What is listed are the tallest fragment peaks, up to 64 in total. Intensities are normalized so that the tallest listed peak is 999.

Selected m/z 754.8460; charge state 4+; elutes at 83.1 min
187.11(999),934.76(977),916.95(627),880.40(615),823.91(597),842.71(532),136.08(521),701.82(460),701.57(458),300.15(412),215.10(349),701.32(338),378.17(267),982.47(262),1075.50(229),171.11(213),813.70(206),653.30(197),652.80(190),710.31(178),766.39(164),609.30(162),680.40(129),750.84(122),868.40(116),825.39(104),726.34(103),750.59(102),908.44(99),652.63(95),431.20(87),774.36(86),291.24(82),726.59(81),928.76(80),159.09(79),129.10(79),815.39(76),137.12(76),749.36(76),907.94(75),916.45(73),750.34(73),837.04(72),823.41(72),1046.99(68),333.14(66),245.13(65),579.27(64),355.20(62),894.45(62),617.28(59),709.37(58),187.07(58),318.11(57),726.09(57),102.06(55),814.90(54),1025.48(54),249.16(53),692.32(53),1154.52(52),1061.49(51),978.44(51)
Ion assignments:
609.30  y5
652.80  y11^2
710.31  y12^2 +D
774.36  y13^2 +K
868.40  y15^2 +ST
579.27  y15^3
978.44  y17^2 +GY
652.63  y17^3
813.70  y21^3
842.71  y22^3 +S
880.40  y23^3 +L
934.76  y24^3 +Y
701.32  y24^4
726.09  y25^4 +V
215.10  b2 +DV
378.17  b3 +Y
1061.49  b9
187.11  a2
750.34  p-H2O^4
750.59  p-NH3^4
136.08  imm. Y
653.30  y11^2 13C
701.57  y24^4 13C
701.82  y24^4 13C2
726.34  y25^4 13C
726.59  y25^4 13C2
750.84  p-NH3^4 13C
Likeliest peptide: DVYLSPRDDGYSTKDSYSSRDYPSSR, probability 0.90
Monoisotopic mass: 3015.3482 Da
Bonds covered: 11 of 25

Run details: Organism(s): Homo sapiens. Protein digestion was performed with trypsin. Dissociation method: HCD.